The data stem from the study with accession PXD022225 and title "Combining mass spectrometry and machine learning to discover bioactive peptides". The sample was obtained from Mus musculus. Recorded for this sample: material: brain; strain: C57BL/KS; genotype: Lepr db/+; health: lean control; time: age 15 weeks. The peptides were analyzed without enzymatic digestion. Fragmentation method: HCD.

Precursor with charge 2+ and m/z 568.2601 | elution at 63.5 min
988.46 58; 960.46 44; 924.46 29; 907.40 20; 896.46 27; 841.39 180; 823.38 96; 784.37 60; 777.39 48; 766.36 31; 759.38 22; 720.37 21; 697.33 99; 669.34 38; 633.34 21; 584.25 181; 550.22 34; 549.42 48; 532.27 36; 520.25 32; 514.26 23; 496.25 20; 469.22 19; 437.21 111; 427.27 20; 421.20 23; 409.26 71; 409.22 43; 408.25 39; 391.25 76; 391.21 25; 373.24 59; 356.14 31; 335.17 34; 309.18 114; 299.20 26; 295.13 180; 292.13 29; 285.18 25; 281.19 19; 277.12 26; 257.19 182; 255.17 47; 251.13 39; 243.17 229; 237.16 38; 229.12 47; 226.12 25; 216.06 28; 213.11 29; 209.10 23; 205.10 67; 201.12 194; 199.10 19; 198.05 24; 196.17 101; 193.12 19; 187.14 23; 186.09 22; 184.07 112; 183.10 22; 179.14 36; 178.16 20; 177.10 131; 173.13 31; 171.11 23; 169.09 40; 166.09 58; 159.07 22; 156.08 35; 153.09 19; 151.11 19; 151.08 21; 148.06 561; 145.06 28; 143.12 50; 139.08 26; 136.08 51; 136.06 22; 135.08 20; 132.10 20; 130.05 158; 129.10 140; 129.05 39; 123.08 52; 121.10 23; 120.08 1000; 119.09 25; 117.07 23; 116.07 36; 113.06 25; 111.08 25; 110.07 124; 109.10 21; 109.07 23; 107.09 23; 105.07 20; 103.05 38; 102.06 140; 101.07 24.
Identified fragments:
- immonium E, 102.06
- immonium H, 110.07
- immonium F, 120.08
- y1-18, 130.05
- int. SG, 145.06
- y1, 148.06
- int. GF-28, 177.10
- a2, 201.12
- int. GF, 205.10
- int. AH, 209.10
- b2, 229.12
- y2-18, 277.12
- int. SGF, 292.13
- y2, 295.13
- int. AHM[+15.9949], 356.14
- a4, 409.22
- b8(2+), 421.20
- b4, 437.21
- int. IAHM[+15.9949], 469.22
- b5-64, 520.25
- b5, 584.25
- b6-64, 633.34
- a6, 669.34
- b6, 697.33
- b7-64, 720.37
- b7-18, 766.36
- b8-64, 777.39
- b7, 784.37
- b8-18, 823.38
- b8, 841.39
- y8, 907.40
- b9-64, 924.46
- a9, 960.46
- b9, 988.46
Leading candidate: DIAHM[+15.9949]ISGFE [secure]
PTMs: oxidation on M5
Explained intensity: 59%
Backbone bonds with an ion: 7 of 9
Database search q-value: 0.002
Source protein: Proteasome subunit beta type-4 (Psmb4, P99026)
Residues: 255-264
Observed mass: 1134.506 Da